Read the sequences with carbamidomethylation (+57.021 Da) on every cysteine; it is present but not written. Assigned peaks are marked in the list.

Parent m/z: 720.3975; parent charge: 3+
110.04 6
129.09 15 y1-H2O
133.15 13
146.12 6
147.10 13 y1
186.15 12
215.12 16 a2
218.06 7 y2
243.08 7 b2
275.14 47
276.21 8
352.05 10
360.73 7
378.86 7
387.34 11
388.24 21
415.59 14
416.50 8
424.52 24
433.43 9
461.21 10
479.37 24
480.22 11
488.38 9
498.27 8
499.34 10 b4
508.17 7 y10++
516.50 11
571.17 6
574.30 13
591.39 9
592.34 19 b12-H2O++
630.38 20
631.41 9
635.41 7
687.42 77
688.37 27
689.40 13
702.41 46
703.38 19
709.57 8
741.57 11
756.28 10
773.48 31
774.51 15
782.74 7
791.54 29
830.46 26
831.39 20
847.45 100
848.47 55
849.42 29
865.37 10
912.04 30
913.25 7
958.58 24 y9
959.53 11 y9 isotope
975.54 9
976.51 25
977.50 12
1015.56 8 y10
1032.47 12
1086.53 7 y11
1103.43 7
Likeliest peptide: IEQKTTLTASAGIAPNTMLAK (near certain)
Modified residues: none
Cleavages seen: 7 of 20
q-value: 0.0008
Protein's organism: Homo sapiens

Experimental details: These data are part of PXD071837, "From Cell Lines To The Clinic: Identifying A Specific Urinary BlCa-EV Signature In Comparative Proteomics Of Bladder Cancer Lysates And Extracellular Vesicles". The sample was sourced from Homo sapiens. Protease: trypsin. Fragmentation was carried out by HCD, with Orbitrap Eclipse as the instrument. Low-resolution MS/MS; allow 0.5 m/z on fragment masses.